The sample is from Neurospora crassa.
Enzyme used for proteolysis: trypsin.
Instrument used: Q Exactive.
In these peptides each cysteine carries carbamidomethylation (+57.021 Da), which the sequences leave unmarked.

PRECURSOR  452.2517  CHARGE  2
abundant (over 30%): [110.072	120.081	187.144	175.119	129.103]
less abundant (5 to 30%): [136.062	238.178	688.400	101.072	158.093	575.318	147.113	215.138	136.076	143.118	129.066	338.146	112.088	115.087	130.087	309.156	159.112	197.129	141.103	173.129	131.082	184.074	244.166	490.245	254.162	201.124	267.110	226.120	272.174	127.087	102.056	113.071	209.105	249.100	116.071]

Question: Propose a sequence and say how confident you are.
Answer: TINALM[+15.9949]PK [99%]

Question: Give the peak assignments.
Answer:
y_1+ 147.113
y_2+ 244.166
y_5+ 575.318
b_2+ 215.138
y_1-H2O+ 129.103
y_1-NH3+ 130.087
b_2-H2O+ 197.129
a_2+ 187.144

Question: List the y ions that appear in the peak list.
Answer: y1, y2 and y5.

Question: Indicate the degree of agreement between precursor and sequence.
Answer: Calculated m/z: 452.2520; error: -0.8 ppm.

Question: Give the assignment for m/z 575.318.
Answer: The peak at m/z 575.318 is the ion y_5+, which here means the last 5 residues (ALMPK), charge 1+.

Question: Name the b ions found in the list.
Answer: b2.